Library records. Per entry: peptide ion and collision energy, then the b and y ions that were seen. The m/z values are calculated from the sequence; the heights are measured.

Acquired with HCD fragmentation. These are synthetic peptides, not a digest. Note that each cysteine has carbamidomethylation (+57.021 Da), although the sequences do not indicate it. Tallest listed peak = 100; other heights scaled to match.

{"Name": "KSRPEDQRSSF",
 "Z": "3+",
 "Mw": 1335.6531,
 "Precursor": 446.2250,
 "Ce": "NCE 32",
 "mzs": [166.086,253.118,357.182,421.212,483.220,496.251,561.270,604.786,624.310,739.337,841.416,868.380,965.432],
 "intensities": [5,2,1,1,4,2,4,100,17,3,1,1,8],
 "annotation": ["y1","y2","b6^2","b7^2","y8^2","y4","y9^2","y10^2","y5","y6","b7","y7","y8"]}

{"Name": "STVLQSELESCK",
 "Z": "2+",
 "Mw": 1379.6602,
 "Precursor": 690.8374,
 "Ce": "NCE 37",
 "mzs": [147.113,189.087,288.155,307.143,394.175,401.239,490.721,523.218,529.298,547.263,616.330,636.302,765.345,852.377,980.435,1093.519,1192.588],
 "intensities": [18,50,45,52,100,9,1,48,1,1,1,41,18,78,28,31,6],
 "annotation": ["y1","b2","b3","y2","y3","b4","y8^2","y4","b5","y9^2","b6","y5","y6","y7","y8","y9","y10"]}

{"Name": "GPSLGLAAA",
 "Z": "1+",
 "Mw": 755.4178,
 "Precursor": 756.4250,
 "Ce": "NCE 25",
 "mzs": [155.081,161.092,232.129,242.114,345.213,402.235,412.219,515.319,525.303,596.340,602.351,667.377,699.404],
 "intensities": [2,1,3,6,4,12,14,16,57,93,2,100,1],
 "annotation": ["b2","y2","y3","b3","y4","y5","b5","y6","b6","b7","y7","b8","y8"]}

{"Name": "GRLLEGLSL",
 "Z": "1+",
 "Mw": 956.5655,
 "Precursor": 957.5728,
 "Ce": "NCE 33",
 "mzs": [214.130,219.134,327.214,440.298,518.282,569.341,626.362,739.446],
 "intensities": [29,16,7,12,5,100,10,19],
 "annotation": ["b2","y2","b3","b4","y5","b5","b6","b7"]}

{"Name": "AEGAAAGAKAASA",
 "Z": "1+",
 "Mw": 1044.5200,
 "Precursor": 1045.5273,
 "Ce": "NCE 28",
 "mzs": [258.108,329.146,400.183,447.256,471.220,518.293,528.241,575.315,599.278,646.352,717.389,727.373,788.426,798.410,845.448,869.448,956.480,974.490],
 "intensities": [2,6,11,38,12,10,17,34,41,22,13,28,3,94,19,100,42,5],
 "annotation": ["b3","b4","b5","y5","b6","y6","b7","y7","b8","y8","y9","b9","y10","b10","y11","b11","b12","y12"]}

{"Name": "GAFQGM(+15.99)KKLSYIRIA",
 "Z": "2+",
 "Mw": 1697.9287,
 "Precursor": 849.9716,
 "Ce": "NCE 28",
 "mzs": [276.134,359.240,404.193,461.214,472.324,635.388,648.379,712.408,722.420,736.345,748.906,785.942,805.448,821.461,835.504,864.440,963.599,977.524,1091.693,1295.750,1340.703],
 "intensities": [30,22,9,8,13,18,30,25,53,100,51,48,69,7,59,13,53,14,21,19,9],
 "annotation": ["b3","y3","b4","b5","y4","y5","y11^2","y12^2","y6","b7","b13^2","y13^2","b14^2","y14^2","y7","b8","y8","b9","y9","y11","b12"]}

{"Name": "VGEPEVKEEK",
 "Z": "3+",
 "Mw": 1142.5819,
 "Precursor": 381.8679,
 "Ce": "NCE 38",
 "mzs": [147.113,157.097,267.150,276.155,286.140,316.684,381.206,383.193,405.198,429.732,512.235,533.293,632.361,761.404,858.457],
 "intensities": [70,36,1,73,21,4,2,3,81,92,2,100,95,69,42],
 "annotation": ["y1","b2","y4^2","y2","b3","y5^2","y6^2","b4","y3","y7^2","b5","y4","y5","y6","y7"]}

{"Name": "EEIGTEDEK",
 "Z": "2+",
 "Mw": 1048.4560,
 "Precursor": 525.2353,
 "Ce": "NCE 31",
 "mzs": [147.113,259.092,276.155,391.182,396.193,520.225,621.273,678.294,791.378,920.421],
 "intensities": [14,27,11,13,9,14,17,100,39,2],
 "annotation": ["y1","b2","y2","y3","y7^2","y4","y5","y6","y7","y8"]}

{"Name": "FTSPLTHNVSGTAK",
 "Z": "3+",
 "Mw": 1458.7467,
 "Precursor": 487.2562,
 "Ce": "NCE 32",
 "mzs": [147.113,218.150,249.123,319.198,376.219,407.214,449.725,457.738,463.251,514.280,562.320,562.807,606.323,656.846,676.362,813.421,898.442,914.469,1027.553,1124.606],
 "intensities": [22,15,24,4,9,21,1,33,24,18,14,100,59,12,37,39,1,41,14,6],
 "annotation": ["y1","y2","b2","y3","y4","y8^2","b8^2","y9^2","y5","y10^2","y6","y11^2","y12^2","y13^2","y7","y8","b8","y9","y10","y11"]}